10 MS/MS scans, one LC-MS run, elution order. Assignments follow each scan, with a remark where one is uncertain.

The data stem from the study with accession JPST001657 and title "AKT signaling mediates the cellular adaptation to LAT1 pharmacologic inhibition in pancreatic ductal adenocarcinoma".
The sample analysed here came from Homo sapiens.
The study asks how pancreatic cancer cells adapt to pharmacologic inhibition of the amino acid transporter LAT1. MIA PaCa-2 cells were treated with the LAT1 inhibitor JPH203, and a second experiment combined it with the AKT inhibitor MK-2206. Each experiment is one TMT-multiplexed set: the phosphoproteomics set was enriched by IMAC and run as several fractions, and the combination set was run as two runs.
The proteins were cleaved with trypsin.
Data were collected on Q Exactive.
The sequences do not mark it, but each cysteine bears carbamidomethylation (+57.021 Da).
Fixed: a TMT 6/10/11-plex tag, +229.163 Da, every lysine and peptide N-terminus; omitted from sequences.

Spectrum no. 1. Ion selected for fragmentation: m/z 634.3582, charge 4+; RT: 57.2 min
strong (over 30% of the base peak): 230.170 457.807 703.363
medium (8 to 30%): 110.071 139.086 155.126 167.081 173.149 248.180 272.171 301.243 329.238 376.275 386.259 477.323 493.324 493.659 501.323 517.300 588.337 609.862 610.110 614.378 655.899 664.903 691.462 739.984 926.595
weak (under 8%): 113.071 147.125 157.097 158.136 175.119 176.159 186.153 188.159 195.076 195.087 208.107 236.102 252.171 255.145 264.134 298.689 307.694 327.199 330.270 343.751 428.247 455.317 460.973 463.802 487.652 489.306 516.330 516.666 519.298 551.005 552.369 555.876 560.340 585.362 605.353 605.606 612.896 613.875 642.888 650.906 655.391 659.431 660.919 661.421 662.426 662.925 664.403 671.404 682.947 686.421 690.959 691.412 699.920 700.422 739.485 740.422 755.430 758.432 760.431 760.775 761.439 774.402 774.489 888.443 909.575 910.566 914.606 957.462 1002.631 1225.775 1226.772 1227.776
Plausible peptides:
1. VKLDSPAGTALS[Phospho]PSGHTK at M+1 (98%)
Assigned peaks: 230.170 (cleaved tag), 457.807 (b4++), 477.323 (y2+), 110.071 (H immonium), 376.275 (y1+), 614.378 (y3+), 329.238 (b1+), 501.323 (b5++), 301.243 (a1+), 655.899 (b9-H2O++ 13C), 664.903 (b9++ 13C), 664.403 (b9++), 613.875 (b8++), 700.422 (b10++ 13C), 585.362 (b7++), 655.391 (b9-H2O++), 758.432 (y5+), 699.920 (b10++), 298.689 (y3-H2O++), 519.298 (y8-H3PO4++), 671.404 (y4+), 914.606 (b4+), 327.199 (y4-H2O++), 307.694 (y3++), 691.412 (b10-NH3++), 740.422 (y5-H2O+), 343.751 (b2++), 428.247 (y6++)

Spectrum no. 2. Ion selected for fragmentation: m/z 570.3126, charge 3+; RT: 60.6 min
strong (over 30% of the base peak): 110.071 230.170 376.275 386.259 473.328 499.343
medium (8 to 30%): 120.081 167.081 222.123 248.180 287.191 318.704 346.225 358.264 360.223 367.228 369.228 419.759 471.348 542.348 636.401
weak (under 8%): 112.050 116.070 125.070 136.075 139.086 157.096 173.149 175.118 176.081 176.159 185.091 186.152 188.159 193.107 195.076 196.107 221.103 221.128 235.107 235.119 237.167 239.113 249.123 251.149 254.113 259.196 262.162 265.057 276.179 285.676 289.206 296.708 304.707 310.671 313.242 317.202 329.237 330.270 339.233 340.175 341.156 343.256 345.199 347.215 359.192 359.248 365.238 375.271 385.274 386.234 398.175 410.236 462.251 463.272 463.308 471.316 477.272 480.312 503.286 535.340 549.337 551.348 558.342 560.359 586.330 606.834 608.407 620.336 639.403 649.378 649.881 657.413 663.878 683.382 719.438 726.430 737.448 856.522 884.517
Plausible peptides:
1. GVLHTFS[Phospho]PSPK at M+1 (99%)
Assigned peaks: 110.071 (H immonium), 499.343 (b3+), 230.170 (cleaved tag), 473.328 (y2+), 386.259 (b2+), 376.275 (y1+), 358.264 (a2+), 360.223 (b5-H2O++), 167.081 (int PS-H2O), 318.704 (b4++), 287.191 (b1+), 120.081 (F immonium), 471.348 (a3+), 542.348 (y3-H2O+), 636.401 (b4+), 369.228 (b5++), 639.403 (y4-H2O+), 608.407 (a4+), 221.128 (int TF-CO), 237.167 (y2++), 657.413 (y4+), 239.113 (int HT), 157.096 (int PS-CO), 221.103 (int HT-H2O), 265.057 (int S[Phospho]P), 251.149 (int LH), 560.359 (y3+), 185.091 (int PS), 259.196 (a1+), 719.438 (b5-H2O+), 884.517 (b6+), 726.430 (y5-H3PO4+), 737.448 (b5+), 856.522 (a6+), 359.248 (y1-NH3+), 249.123 (int TF), 477.272 (b7-H3PO4++)

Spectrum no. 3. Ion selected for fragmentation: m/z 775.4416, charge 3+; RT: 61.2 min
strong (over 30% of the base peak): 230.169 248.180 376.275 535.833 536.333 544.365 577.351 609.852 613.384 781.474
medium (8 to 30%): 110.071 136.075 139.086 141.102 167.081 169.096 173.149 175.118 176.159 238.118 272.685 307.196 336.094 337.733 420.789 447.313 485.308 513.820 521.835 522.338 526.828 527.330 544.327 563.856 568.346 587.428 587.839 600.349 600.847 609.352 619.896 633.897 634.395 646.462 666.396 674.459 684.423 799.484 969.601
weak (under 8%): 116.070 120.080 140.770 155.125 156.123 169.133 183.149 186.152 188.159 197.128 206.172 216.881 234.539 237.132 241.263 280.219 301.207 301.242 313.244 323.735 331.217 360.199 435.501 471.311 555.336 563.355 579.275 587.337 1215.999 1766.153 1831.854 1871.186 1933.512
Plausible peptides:
1. KSPPTTM[Oxidation]LLPAS[Phospho]PAK at M+2 (99%)
Assigned peaks: 230.169 (cleaved tag), 544.365 (y3+), 781.474 (y6-H3PO4+), 376.275 (y1+), 536.333 (b6++ 13C), 535.833 (b6++), 609.852 (b7++ 13C), 613.384 (y4-H3PO4+), 609.352 (b7++), 447.313 (y2+), 485.308 (b5++), 600.847 (b7-H2O++ 13C), 337.733 (b2++), 587.428 (b1+), 674.459 (b2+), 527.330 (b6-H2O++ 13C), 684.423 (y5-H3PO4+), 307.196 (y4-H3PO4++), 272.685 (y3++), 526.828 (b6-H2O++), 600.349 (b7-H2O++), 336.094 (int PAS[Phospho]), 646.462 (a2+)

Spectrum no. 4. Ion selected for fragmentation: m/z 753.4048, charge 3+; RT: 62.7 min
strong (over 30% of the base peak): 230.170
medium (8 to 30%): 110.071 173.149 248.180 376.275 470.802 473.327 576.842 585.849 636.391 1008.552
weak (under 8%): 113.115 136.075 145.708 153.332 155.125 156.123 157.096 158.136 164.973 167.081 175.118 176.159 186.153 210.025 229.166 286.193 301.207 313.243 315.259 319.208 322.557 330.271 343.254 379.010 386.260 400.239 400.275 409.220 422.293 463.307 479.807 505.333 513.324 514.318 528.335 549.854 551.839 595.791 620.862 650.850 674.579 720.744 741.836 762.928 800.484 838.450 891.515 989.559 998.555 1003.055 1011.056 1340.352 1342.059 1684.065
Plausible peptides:
1. LGNKSPN[Deamidated]GIS[Phospho]DYPK (75%)
2. LGNKS[Phospho]PNGISDYPK at M+1 (10%)
3. other (15%)
Assigned peaks under the best match: 230.170 (cleaved tag), 473.327 (y2+), 576.842 (b7-H2O++), 470.802 (b5-H2O++), 376.275 (y1+), 636.391 (y3+), 585.849 (b7++), 343.254 (b1+), 720.744 (p-H3PO4+++), 479.807 (b5++), 315.259 (a1+), 136.075 (Y immonium), 514.318 (b3+), 762.928 (b11-H3PO4++), 400.275 (b2+), 528.335 (b6++)

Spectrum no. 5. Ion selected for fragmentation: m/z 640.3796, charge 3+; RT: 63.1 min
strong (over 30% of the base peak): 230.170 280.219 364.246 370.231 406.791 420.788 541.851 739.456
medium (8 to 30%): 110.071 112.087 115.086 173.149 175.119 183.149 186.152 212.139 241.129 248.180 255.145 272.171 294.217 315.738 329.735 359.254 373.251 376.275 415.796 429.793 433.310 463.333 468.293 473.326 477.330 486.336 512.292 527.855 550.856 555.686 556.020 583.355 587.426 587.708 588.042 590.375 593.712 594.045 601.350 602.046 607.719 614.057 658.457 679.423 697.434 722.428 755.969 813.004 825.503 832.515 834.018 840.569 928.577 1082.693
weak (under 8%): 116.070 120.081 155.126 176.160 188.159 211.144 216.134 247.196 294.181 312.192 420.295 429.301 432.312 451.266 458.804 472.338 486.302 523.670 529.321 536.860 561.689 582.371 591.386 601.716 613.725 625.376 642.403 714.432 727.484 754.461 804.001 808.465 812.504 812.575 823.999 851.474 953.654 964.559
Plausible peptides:
1. KAS[Phospho]ILEPLTRPR (99%)
Assigned peaks: 230.170 (cleaved tag), 364.246 (b3-H3PO4++), 420.788 (b4-H3PO4++), 541.851 (b6-H3PO4++), 739.456 (y6+), 370.231 (y6++), 272.171 (y2+), 607.719 (p-H3PO4+++), 477.330 (b5-H3PO4++), 722.428 (y6-NH3+), 175.119 (y1+), 294.217 (b1++), 329.735 (b2++), 255.145 (y2-NH3+), 587.426 (b1+), 112.087 (R-NH3 immonium), 1082.693 (b6-H3PO4+), 590.375 (b7-H3PO4++), 512.292 (y4-NH3+), 468.293 (int PLTR), 840.569 (b4-H3PO4+), 851.474 (y7-NH3+), 727.484 (b3-H3PO4+), 312.192 (int PLT), 625.376 (y5-NH3+), 964.559 (y8-NH3+), 953.654 (b5-H3PO4+), 529.321 (y4+), 642.403 (y5+), 294.181 (int PLT-H2O)

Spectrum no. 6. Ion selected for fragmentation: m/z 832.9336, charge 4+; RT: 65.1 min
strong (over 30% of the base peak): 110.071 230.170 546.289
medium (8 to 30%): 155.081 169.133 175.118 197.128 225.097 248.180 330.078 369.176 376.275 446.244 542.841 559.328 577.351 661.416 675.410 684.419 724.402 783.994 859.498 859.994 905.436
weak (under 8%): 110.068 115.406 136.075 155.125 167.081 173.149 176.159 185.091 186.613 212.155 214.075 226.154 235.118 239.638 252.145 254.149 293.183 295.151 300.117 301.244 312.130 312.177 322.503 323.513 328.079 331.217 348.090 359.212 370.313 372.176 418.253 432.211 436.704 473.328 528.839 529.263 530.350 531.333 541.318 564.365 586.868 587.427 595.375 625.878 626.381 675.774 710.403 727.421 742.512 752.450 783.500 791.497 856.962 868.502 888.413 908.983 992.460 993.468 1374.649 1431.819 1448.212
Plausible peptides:
1. ESIPAKS[Phospho]PVPGVDPVVSHSPFDPHHR at M+2 (99%)
Assigned peaks: 546.289 (y4+), 110.071 (H immonium), 230.170 (cleaved tag), 369.176 (int PGVD), 577.351 (b7-H3PO4++), 559.328 (b3+), 859.994 (b13-H3PO4++ 13C), 675.410 (b9-H3PO4++), 175.118 (y1+), 859.498 (b13-H3PO4++), 446.244 (b2+), 225.097 (int SH), 197.128 (int PV), 905.436 (y7+), 169.133 (int PV-CO), 155.081 (int PG), 724.402 (b9++), 542.841 (b6++), 235.118 (int PH), 529.263 (y4-NH3+), 295.151 (y2-NH3+), 626.381 (b8-H3PO4++ 13C), 531.333 (a3+), 312.177 (y2+), 752.450 (b11-H3PO4++), 331.217 (a1+), 254.149 (int VPG), 993.468 (y8+ 13C), 359.212 (b1+), 372.176 (int PHH), 432.211 (y3-NH3+), 167.081 (int SP-H2O), 992.460 (y8+), 541.318 (b3-H2O+), 625.878 (b8-H3PO4++), 418.253 (a2+), 185.091 (int SP), 727.421 (b5+), 888.413 (y7-NH3+), 312.130 (int SHS)

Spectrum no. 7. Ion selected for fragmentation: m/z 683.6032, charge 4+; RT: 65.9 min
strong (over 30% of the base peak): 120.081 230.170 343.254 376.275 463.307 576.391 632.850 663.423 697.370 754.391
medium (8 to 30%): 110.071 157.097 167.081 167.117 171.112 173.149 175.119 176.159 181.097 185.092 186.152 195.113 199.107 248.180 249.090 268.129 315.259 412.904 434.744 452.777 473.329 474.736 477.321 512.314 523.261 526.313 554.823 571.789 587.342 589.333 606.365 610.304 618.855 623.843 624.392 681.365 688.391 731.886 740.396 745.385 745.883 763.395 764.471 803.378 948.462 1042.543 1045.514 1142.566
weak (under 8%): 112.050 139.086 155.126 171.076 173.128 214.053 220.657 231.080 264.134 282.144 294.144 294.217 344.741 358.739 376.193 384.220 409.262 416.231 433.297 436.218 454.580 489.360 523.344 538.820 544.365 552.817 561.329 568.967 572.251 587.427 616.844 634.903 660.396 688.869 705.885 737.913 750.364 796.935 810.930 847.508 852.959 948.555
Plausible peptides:
1. KETSFGS[Phospho]SENITM[Oxidation]TSLSK at M+1 (85%)
2. KETSFGSS[Phospho]ENITM[Oxidation]TSLSK at M+1 (10%)
Assigned peaks under the best match: 230.170 (cleaved tag), 463.307 (y2+), 754.391 (b10-H3PO4++), 376.275 (y1+), 120.081 (F immonium), 697.370 (b9-H3PO4++), 576.391 (y3+), 663.423 (y4+), 632.850 (b8-H3PO4++), 764.471 (y5+), 589.333 (b7-H3PO4++), 526.313 (b5++), 554.823 (b6++), 452.777 (b4++), 803.378 (b10++), 847.508 (y6-CH4SO+), 948.555 (y7-CH4SO+), 409.262 (b3++), 358.739 (b2++), 587.427 (b1+), 810.930 (b11-H3PO4++), 294.217 (b1++)

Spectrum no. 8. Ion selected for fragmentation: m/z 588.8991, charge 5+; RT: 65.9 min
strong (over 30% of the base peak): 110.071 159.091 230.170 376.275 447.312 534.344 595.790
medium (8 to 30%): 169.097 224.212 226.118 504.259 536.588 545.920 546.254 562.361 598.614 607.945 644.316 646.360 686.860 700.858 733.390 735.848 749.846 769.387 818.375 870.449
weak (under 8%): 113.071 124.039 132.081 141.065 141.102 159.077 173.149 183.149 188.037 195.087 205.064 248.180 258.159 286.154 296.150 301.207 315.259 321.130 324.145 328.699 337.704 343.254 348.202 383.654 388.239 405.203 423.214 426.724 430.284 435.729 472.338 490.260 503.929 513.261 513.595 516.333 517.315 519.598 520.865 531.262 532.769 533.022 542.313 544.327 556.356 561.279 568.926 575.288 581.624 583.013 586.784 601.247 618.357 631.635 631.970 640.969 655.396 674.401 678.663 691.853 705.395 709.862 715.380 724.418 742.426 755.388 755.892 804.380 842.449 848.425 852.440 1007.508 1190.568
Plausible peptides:
1. LSSESHHGGS[Phospho]PIHWVLPAGM[Oxidation]SAK at M+1 (95%)
Assigned peaks: 110.071 (H immonium), 376.275 (y1+), 534.344 (y3+), 230.170 (cleaved tag), 159.091 (W immonium), 447.312 (y2+), 595.790 (b10-H3PO4++), 546.254 (b13+++ 13C), 870.449 (b6+), 749.846 (b12++), 700.858 (b12-H3PO4++), 545.920 (b13+++), 733.390 (b5+), 646.360 (b4+), 769.387 (b13-H3PO4++), 818.375 (b13++), 607.945 (b14+++), 226.118 (int PAG), 169.097 (int PA), 644.316 (b11-H3PO4++), 504.259 (b7++), 141.102 (int PA-CO), 640.969 (b15+++), 842.449 (a6+), 343.254 (b1+), 141.065 (int SA-H2O), 516.333 (y3-H2O+), 324.145 (int HW), 258.159 (int WV-CO), 296.150 (int HW-CO), 532.769 (b8++), 286.154 (int WV), 561.279 (b9++), 674.401 (y5-CH4SO+), 1007.508 (b7+), 1190.568 (b10-H3PO4+), 195.087 (int HG), 159.077 (int SA), 715.380 (b5-H2O+), 315.259 (a1+), 852.440 (b6-H2O+), 517.315 (b3+), 348.202 (int PIH), 205.064 (int GM[Oxidation]), 678.663 (b16+++), 430.284 (b2+), 423.214 (int HWV), 426.724 (b6-H2O++), 705.395 (a5+), 435.729 (b6++)

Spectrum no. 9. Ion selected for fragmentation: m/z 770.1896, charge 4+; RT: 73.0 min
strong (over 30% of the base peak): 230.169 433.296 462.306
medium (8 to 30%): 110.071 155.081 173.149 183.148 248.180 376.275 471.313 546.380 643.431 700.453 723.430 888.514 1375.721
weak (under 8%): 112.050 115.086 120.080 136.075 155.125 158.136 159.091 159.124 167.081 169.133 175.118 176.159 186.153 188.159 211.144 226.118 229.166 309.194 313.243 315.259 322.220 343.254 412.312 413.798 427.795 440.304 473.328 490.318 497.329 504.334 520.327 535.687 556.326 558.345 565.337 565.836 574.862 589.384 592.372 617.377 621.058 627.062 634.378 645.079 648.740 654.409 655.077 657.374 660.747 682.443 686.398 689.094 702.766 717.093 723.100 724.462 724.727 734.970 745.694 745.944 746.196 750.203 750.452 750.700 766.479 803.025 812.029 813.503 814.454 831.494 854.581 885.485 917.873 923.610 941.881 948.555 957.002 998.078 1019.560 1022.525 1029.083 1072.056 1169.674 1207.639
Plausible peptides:
1. PLGKS[Phospho]PQVKPASTMGMGPLGK (99%)
Assigned peaks: 230.169 (cleaved tag), 433.296 (y2+), 462.306 (b5-H3PO4++), 376.275 (y1+), 700.453 (y5+), 643.431 (y4+), 546.380 (y3+), 888.514 (y7+), 1375.721 (y12+), 682.443 (int PQVK), 322.220 (y4++), 427.795 (b4++), 440.304 (b2+), 412.312 (a2+), 923.610 (b5-H3PO4+), 1019.560 (y8+), 1029.083 (y16++), 831.494 (y6+), 803.025 (b9-H3PO4++), 745.944 (p-H3PO4++++ 13C), 497.329 (b3+), 1207.639 (y10+), 746.196 (p-H3PO4++++ 13C2), 574.862 (b7-H3PO4++), 854.581 (b4+), 686.398 (y16+++), 745.694 (p-H3PO4++++)

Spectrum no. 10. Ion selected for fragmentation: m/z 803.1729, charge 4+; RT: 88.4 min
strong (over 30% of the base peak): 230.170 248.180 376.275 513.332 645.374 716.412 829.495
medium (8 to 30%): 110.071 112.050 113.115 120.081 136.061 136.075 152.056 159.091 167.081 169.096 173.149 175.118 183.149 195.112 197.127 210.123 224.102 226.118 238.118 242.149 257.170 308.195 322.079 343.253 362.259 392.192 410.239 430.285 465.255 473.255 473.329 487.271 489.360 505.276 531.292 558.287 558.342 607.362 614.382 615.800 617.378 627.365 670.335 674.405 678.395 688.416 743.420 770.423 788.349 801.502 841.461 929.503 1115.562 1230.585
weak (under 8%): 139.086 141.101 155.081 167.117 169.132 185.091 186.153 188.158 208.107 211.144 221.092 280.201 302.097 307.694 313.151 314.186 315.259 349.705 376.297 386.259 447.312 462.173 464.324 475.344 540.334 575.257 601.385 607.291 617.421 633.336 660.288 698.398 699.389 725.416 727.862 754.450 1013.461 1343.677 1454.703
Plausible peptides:
1. ISQSALPPLPGS[Phospho]PAIQIN[Deamidated]GEWETHK (90%)
Assigned peaks: 230.170 (cleaved tag), 716.412 (b5+), 376.275 (y1+), 829.495 (b6+), 645.374 (b4+), 513.332 (y2+), 614.382 (y3+), 688.416 (a5+), 110.071 (H immonium), 343.253 (b1+), 308.195 (int LPP), 159.091 (W immonium), 627.365 (b4-H2O+), 558.342 (b3+), 1230.585 (y8+), 743.420 (y4+), 801.502 (a6+), 615.800 (y8++), 1115.562 (y7+), 169.096 (int PA), 195.112 (int PP), 242.149 (int IQ), 617.378 (a4+), 929.503 (y5+), 322.079 (int PGS[Phospho]), 183.149 (int LP-CO), 465.255 (y5++), 558.287 (y7++), 430.285 (b2+), 257.170 (y2++), 410.239 (int PAIQ), 540.334 (b3-H2O+), 315.259 (a1+), 698.398 (b5-H2O+), 302.097 (int N[Deamidated]GE), 155.081 (int PG), 699.389 (b5-NH3+), 141.101 (int PA-CO), 1454.703 (y10-NH3+), 211.144 (int LP), 307.694 (y3++), 1343.677 (y9+), 727.862 (y10-NH3++), 167.117 (int PP-CO), 607.291 (y8-NH3++), 725.416 (y4-H2O+)